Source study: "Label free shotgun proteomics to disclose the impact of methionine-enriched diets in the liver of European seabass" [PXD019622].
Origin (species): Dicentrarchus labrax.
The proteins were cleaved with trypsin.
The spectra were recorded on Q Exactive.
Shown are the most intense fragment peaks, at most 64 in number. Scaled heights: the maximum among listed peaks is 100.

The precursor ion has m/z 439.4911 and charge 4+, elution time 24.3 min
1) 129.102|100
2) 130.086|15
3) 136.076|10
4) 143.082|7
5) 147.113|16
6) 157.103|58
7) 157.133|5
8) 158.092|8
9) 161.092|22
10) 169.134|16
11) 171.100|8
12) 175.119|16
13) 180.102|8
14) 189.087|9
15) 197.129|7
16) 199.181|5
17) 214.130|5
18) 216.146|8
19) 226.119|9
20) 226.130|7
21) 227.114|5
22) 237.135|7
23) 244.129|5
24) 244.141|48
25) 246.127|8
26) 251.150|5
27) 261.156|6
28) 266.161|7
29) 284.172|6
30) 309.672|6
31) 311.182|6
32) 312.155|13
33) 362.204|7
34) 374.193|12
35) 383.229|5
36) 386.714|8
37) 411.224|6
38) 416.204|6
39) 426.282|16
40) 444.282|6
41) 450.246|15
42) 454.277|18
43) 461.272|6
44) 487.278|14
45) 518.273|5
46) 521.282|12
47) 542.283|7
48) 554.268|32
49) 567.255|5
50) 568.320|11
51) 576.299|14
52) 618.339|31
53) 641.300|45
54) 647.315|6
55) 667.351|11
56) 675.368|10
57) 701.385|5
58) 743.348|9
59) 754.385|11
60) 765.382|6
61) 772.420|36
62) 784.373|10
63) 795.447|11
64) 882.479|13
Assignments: 147.11 = y(1) +K; 261.16 = y(2) +N; 362.20 = y(3) +T; 461.27 = y(4) +V; 576.30 = y(5) +D; 675.37 = y(6) +V; 772.42 = y(7) +P; 386.71 = y(7) 2+; 189.09 = b(2) +TS; 129.10 = y(1)-H2O; 130.09 = y(1)-NH3; 244.13 = y(2)-NH3; 161.09 = a(2)
Proposed peptides:
  TSGGRPADLKPVDVTNK [very strong]
Modifications: none
Elemental formula: C74H127N23O26
Mass error: +1.7 ppm
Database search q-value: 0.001
Protein: Non-muscle caldesmon (cald1a, A0A8C4HGR1)
Protein positions: 580-596
Taxon: Dicentrarchus labrax
Observed mass: 1753.935 Da
Residues the ladder does not order: T1-S2, G3-K10